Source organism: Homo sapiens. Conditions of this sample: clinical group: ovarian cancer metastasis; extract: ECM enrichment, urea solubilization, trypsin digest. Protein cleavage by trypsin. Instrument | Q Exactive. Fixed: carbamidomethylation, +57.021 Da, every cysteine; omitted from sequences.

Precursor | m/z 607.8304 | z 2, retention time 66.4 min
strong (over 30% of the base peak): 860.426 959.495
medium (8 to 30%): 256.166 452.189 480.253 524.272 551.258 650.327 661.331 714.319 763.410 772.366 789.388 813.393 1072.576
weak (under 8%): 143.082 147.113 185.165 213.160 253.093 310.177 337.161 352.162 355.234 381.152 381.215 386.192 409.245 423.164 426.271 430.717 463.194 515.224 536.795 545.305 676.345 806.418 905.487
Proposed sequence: [+43.0058]-VLVAQHDVYK
Assignment confidence: 0.75
Close rivals: n/a
Neutral mass: 1213.646 Da
Peak labels: b1 = 143.08 | y1 = 147.11 | LV-CO internal = 185.17 | LV internal = 213.16 | HD internal = 253.09 | b2 = 256.17 | y2 = 310.18 | AQH internal = 337.16 | HDV internal = 352.16 | b3 = 355.23 | QHD internal = 381.15 | y6-H2O 2+ = 386.19 | y3 = 409.25 | b4 = 426.27 | y7 2+ = 430.72 | AQHD internal = 452.19 | y8 2+ = 480.25 | HDVY internal = 515.22 | y4 = 524.27 | y9 2+ = 536.80 | y5 = 661.33 | y6-NH3 = 772.37 | y6 = 789.39 | b7 = 806.42 | y7 = 860.43 | b8 = 905.49 | y8 = 959.50 | y9 = 1072.58